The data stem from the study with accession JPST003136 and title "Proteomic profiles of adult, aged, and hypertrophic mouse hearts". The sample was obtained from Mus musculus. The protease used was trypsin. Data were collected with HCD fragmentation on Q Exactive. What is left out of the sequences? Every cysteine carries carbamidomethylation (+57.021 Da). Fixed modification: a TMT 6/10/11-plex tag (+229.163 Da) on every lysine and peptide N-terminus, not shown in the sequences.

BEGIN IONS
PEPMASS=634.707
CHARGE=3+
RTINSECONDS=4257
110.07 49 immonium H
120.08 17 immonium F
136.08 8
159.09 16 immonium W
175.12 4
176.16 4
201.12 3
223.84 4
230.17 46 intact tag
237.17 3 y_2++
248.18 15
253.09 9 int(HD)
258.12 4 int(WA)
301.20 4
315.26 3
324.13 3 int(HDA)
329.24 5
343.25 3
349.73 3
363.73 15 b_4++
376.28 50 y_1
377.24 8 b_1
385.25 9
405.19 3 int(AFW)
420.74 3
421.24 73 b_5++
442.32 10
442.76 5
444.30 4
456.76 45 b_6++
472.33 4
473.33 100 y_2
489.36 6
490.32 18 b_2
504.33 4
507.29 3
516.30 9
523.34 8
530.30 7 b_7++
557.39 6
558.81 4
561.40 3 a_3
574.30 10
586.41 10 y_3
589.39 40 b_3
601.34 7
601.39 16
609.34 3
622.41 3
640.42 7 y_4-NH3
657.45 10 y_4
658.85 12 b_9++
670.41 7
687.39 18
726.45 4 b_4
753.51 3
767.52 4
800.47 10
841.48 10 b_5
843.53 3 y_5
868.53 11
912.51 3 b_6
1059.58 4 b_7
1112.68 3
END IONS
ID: FLVHDAFWALPK (prob. 0.99)
Modified residues: only the fixed ones | Elemental formula: C89[13C]8H142N18[15N]2O19 | Calculated monoisotopic mass: 1901.0969 Da | Protein's organism: Mus musculus | Measured neutral mass: 1901.099 Da | Order taken from the database: none